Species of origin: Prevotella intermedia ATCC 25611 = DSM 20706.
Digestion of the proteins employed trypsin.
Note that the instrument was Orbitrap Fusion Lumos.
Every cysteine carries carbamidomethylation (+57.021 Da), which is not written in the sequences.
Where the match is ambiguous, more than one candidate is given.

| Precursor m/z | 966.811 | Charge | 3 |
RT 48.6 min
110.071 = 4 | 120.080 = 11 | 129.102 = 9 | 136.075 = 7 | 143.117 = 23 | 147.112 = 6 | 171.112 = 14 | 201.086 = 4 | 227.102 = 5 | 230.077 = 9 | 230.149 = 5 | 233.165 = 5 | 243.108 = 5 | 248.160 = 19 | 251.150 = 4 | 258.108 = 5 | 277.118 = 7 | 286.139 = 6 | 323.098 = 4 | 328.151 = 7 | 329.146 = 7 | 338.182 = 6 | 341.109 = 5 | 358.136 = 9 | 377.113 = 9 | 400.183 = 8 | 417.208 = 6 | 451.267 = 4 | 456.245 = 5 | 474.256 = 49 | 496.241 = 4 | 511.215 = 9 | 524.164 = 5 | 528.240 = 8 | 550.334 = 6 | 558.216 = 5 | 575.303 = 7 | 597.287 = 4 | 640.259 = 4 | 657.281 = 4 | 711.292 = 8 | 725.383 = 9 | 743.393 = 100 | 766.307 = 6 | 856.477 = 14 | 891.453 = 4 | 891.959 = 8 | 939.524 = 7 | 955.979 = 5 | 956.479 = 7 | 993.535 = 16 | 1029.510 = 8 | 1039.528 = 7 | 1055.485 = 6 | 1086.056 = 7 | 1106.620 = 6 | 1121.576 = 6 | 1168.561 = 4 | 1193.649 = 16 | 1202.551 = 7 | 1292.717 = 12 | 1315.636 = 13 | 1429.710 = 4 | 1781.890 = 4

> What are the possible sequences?
AVDNQEALFETCDIVSLHIPATPETK
Estimated probability: 99%

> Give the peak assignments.
110.071	imm H
120.080	imm F
129.102	y1-H2O
143.117	a2
147.112	y1
171.112	b2
201.086	EA internal
227.102	PE internal
230.077	DN internal
230.149	y2-H2O
243.108	NQ internal
248.160	y2
251.150	LH internal
258.108	QE internal
277.118	FE internal
286.139	b3
328.151	TPE internal
329.146	VDN internal
338.182	SLH internal
358.136	DNQ internal
377.113	TCD internal
400.183	b4
451.267	SLHI internal
456.245	y4-H2O
474.256	y4
496.241	PATPE internal
511.215	b5-NH3
528.240	b5
575.303	y5
597.287	PATPET internal
640.259	b6-NH3
657.281	b6
711.292	b7-NH3
725.383	y7-H2O
743.393	y7
856.477	y8
891.453	y16++
891.959	y16++ 13C
955.979	y17++
956.479	y17++ 13C
993.535	y9
1029.510	y18++
1086.056	y19++
1106.620	y10
1121.576	y20++
1193.649	y11
1292.717	y12

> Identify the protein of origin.
3-phosphoglycerate dehydrogenase (CTM58_04520, A0A2M8TU09), residues 177 to 202; the same sequence is also encoded elsewhere (other genes: 2).